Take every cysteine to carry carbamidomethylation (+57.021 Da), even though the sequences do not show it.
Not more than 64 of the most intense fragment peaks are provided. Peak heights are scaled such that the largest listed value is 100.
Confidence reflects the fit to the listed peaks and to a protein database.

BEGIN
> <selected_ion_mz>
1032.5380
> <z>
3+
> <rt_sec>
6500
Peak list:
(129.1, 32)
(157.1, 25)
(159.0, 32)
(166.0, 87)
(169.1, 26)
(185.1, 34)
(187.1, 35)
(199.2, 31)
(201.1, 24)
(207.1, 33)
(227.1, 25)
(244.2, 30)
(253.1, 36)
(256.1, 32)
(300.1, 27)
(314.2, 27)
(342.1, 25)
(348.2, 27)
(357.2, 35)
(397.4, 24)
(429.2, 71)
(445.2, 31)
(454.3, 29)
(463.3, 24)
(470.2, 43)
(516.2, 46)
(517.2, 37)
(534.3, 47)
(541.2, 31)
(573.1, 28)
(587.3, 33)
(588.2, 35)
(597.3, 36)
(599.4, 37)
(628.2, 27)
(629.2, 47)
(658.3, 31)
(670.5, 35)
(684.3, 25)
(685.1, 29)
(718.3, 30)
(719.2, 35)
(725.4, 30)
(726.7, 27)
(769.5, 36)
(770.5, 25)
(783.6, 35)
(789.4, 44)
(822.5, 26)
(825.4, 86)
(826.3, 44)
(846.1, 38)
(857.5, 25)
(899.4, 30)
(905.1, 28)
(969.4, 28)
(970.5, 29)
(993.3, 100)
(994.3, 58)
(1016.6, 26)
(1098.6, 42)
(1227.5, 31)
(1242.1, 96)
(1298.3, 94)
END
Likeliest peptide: KDLIEAVEAEEPATEAETAQIKDLIAALGG - 90%
Formula: C134H223N33O50
Calculated monoisotopic mass: 3094.5922 Da
Precursor mass error: +0.0 ppm
Explained intensity: 25%
Order taken from the database: K1-D2, E8-A9, P12-Q20, K22-D23, I25-G30
Peak annotations:
b23++: 1242.1
b24++: 1298.3
b4: 470.2
y11 or b10: 1098.6
b5: 599.4
b7: 769.5
b6: 670.5
b3: 357.2
b11: 1227.5
b2: 244.2
y10: 970.5
b9: 969.4
b5++ or y4-NH3: 300.1
b2-NH3: 227.1
y9: 857.5

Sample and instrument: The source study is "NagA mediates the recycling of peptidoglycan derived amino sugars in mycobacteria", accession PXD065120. The analysed material came from Mycolicibacterium smegmatis. Sample conditions: material: whole cells; medium: Middlebrook 7H9; time: mid-exponential phase (OD600 0.8); genotype: nagA deletion mutant. The proteins underwent trypsin digestion. Spectra from Orbitrap Fusion. Fragments were measured at unit resolution, so match them within 0.5 m/z.